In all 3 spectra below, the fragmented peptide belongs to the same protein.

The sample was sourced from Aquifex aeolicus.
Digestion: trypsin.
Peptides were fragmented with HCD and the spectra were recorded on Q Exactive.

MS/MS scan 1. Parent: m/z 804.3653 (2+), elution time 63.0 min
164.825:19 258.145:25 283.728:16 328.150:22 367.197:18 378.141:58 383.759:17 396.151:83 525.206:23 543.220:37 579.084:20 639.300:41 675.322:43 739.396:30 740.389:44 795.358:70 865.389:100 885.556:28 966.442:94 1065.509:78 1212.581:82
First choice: EEHFVTPEYAEEK
Confidence: very strong
Competing matches: n/a
Peak identities:
y2-H2O 258.15
int(TPE) 328.15
b3-H2O 378.14
b3 396.15
b4-H2O 525.21
b4 543.22
y5 639.30
y11^2+ 675.32
precursor-H2O^2+ 795.36
y7 865.39
y8 966.44
y9 1065.51
y10 1212.58

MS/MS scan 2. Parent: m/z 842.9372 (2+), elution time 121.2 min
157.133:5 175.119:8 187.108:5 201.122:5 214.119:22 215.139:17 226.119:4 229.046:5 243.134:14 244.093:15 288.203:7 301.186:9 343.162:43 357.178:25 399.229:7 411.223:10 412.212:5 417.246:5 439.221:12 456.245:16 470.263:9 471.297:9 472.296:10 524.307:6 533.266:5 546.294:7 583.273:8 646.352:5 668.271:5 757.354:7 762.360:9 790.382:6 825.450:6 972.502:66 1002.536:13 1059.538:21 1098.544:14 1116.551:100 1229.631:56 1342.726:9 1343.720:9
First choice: VNELLGSPLSEEELR
Confidence: very strong
Competing matches: n/a
Peak identities:
y1 175.12
int(LS) 201.12
b2 214.12
int(EL-CO) 215.14
int(EL) 243.13
int(NE) 244.09
y2 288.20
b3 343.16
int(NEL) 357.18
y3-H2O 399.23
y3 417.25
b4-NH3 439.22
b4 456.25
int(NELL) 470.26
y4 546.29
y6 762.36
y8 972.50
y9 1059.54
y10-H2O 1098.54
y10 1116.55
y11 1229.63
y12 1342.73
y12 iso1 1343.72

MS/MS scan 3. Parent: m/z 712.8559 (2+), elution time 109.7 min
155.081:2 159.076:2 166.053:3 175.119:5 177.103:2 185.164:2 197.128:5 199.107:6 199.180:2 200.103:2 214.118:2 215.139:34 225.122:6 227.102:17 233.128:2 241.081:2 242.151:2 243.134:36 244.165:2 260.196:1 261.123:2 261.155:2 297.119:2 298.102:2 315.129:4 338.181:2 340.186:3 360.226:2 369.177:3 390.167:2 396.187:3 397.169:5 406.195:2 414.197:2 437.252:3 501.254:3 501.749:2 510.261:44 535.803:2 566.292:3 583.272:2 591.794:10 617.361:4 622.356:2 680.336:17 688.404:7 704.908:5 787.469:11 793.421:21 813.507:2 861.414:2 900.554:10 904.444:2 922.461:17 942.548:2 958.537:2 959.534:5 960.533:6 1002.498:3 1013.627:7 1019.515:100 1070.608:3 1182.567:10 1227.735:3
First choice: ELYPEINEVYR
Confidence: very strong
Competing matches: n/a
Peak identities:
y1 175.12
int(PE-CO) 199.11
a2 215.14
b2-H2O 225.12
int(PE) 227.10
int(YP-CO) 233.13
b2 243.13
int(YP) 261.12
y2 338.18
int(PEI) 340.19
int(YPE) 390.17
b3 406.20
y3 437.25
y8-H2O^2+ 501.25
y8-NH3^2+ 501.75
y8^2+ 510.26
y4 566.29
int(PEINE) 583.27
y9^2+ 591.79
y5 680.34
y6 793.42
y7-H2O 904.44
y7 922.46
y8-NH3 1002.50
y8 1019.52
y9 1182.57

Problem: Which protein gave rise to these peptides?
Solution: 4-diphosphocytidyl-2-C-methyl-D-erythritol kinase (ispE, O67060).

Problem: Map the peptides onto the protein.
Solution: VNELLGSPLSEEELR (107-121), EEHFVTPEYAEEK (180-192), ELYPEINEVYR (214-224).

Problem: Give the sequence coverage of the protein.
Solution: 39 of 268 amino acid residues (15%).